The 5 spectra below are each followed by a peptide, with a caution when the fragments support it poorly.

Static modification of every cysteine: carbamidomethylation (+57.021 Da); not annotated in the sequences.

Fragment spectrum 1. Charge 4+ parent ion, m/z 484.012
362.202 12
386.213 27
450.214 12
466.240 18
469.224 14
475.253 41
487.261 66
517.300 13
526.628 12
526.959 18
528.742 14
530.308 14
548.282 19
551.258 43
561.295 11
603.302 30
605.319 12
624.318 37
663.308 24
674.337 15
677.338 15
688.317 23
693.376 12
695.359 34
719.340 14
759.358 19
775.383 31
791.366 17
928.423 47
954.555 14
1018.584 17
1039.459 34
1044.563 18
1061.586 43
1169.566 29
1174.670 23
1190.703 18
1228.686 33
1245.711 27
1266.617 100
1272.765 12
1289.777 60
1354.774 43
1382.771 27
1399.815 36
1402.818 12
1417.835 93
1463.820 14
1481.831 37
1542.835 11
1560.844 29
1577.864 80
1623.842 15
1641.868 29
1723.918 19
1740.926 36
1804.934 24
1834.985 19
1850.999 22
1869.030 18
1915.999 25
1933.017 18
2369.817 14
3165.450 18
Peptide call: KYCQVIRIIAHTQM[+15.9949]R
Estimated probability: 99%
Annotated peaks:
m/z 450.214: y3
m/z 551.258: y4
m/z 688.317: y5
m/z 759.358: y6
m/z 1481.831: y12
m/z 1641.868: y13
m/z 1804.934: y14
m/z 1061.586: b8
m/z 1174.670: b9
m/z 1245.711: b10
m/z 1382.771: b11
m/z 386.213: y3-CH4SO
m/z 487.261: y4-CH4SO
m/z 624.318: y5-CH4SO
m/z 695.359: y6-CH4SO
m/z 1190.703: y10-CH4SO
m/z 1289.777: y11-CH4SO
m/z 1417.835: y12-CH4SO
m/z 1463.820: y12-H2O
m/z 1577.864: y13-CH4SO
m/z 1623.842: y13-H2O
m/z 1740.926: y14-CH4SO
m/z 775.383: b6-NH3
m/z 466.240: b7-NH3++
m/z 1044.563: b8-NH3
m/z 1228.686: b10-NH3
m/z 1354.774: a11
m/z 1933.017: p

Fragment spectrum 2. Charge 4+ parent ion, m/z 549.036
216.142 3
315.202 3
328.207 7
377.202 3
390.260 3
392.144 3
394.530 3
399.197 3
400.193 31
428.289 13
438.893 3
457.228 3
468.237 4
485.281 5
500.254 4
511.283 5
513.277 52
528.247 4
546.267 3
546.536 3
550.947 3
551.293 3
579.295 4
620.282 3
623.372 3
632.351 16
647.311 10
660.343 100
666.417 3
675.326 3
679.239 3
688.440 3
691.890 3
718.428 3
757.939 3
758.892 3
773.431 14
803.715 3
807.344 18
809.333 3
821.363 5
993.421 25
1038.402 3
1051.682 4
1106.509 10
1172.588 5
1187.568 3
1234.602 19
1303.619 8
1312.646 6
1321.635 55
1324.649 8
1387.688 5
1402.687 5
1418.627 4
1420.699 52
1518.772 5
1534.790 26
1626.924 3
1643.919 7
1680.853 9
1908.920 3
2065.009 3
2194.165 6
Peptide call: RQDLFIVSKLWCTFHDK
Estimated probability: 99%
Annotated peaks:
m/z 399.197: y3
m/z 546.267: y4
m/z 647.311: y5
m/z 807.344: y6
m/z 993.421: y7
m/z 1106.509: y8
m/z 1234.602: y9
m/z 1321.635: y10
m/z 1420.699: y11
m/z 1680.853: y13
m/z 400.193: b3
m/z 513.277: b4
m/z 660.343: b5
m/z 773.431: b6
m/z 1303.619: y10-H2O
m/z 1402.687: y11-H2O
m/z 485.281: a4
m/z 632.351: a5
m/z 315.202: VSK internal
m/z 428.289: IVSK internal

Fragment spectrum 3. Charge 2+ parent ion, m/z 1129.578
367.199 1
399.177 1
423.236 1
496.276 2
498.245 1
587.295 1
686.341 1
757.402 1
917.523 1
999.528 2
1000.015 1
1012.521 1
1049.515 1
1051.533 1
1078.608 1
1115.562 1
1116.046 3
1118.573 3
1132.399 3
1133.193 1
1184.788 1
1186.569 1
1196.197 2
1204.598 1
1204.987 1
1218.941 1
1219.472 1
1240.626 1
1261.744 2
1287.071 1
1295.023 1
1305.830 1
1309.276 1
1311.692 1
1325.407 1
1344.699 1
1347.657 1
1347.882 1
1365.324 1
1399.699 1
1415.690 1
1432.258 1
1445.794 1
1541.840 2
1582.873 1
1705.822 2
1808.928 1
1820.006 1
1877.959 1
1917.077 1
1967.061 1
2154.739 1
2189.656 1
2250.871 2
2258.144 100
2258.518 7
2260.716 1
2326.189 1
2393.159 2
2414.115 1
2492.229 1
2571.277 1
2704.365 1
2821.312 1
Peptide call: NFHVFYQLLSGASEELLYK
Estimated probability: 60%
Annotated peaks:
m/z 399.177: b3
m/z 498.245: b4
m/z 1049.515: b8
m/z 2258.144: p

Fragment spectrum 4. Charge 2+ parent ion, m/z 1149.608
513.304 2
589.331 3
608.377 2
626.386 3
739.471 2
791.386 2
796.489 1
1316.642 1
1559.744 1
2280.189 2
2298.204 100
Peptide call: GTIVAALLGWTSHSISDGNGLTK
Estimated probability: 90%
Annotated peaks:
m/z 589.331: y6
m/z 791.386: y8
m/z 1316.642: y13
m/z 1559.744: y15
m/z 513.304: b6
m/z 626.386: b7
m/z 739.471: b8
m/z 796.489: b9
m/z 608.377: b7-H2O
m/z 2298.204: p

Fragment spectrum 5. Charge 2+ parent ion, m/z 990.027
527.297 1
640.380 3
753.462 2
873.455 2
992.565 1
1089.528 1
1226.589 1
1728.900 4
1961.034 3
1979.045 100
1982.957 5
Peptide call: LHYLLLHTDGPLASSWR
Estimated probability: 90%
Annotated peaks:
m/z 873.455: y8
m/z 1089.528: y10
m/z 1226.589: y11
m/z 1728.900: y15
m/z 527.297: b4
m/z 640.380: b5
m/z 753.462: b6
m/z 1979.045: p

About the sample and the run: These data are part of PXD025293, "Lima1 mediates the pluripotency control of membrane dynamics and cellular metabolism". The biological material was derived from Mus musculus. Peptides were produced with trypsin as the protease. Recorded on timsTOF Pro. Where isotope peaks gave a fragment's charge, it was converted to its singly charged m/z.